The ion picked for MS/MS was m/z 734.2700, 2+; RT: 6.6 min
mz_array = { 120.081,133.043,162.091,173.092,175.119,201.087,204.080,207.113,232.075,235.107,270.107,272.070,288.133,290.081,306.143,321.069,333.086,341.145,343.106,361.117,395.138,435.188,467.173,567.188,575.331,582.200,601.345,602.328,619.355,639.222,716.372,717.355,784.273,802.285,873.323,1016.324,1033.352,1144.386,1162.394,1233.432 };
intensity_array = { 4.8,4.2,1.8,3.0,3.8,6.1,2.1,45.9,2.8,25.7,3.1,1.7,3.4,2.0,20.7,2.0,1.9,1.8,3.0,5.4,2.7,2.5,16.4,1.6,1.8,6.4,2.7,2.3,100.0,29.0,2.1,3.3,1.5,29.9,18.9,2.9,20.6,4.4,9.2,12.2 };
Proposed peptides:
* SFAEC[+57.0215]AYGDC[+57.0215]C[+57.0215]K [very high, 99%]
Mods: carbamidomethylation on C5, carbamidomethylation on C10 and carbamidomethylation on C11 | Explained intensity: 70% | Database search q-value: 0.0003 | Order taken from the database: S1-F2, C10-K12
Peaks accounted for: [(207.11, "a2"), (802.29, "y6"), (639.22, "y5"), (235.11, "b2"), (306.14, "b3"), (1033.35, "y8"), (873.32, "y7"), (467.17, "y3"), (1233.43, "y10"), (1162.39, "y9"), (582.20, "y4"), (201.09, "internal AE"), (361.12, "internal AEC[+57.0215]"), (120.08, "F immonium"), (1144.39, "y9-H2O"), (133.04, "C(cam) immonium"), (288.13, "b3-H2O"), (343.11, "internal AEC[+57.0215]-H2O"), (173.09, "internal AE-CO"), (1016.32, "y8-NH3"), (232.08, "internal C[+57.0215]A"), (395.14, "internal C[+57.0215]AY"), (435.19, "b4"), (204.08, "internal C[+57.0215]A-CO"), (321.07, "internal C[+57.0215]C[+57.0215]"), (290.08, "internal EC[+57.0215]"), (333.09, "internal GDC[+57.0215]"), (272.07, "internal EC[+57.0215]-H2O"), (784.27, "y6-H2O")]

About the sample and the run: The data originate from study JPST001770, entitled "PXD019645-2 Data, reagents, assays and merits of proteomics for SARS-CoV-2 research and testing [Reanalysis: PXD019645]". The peptides result from digestion with trypsin. Note that the instrument was Orbitrap Fusion Lumos.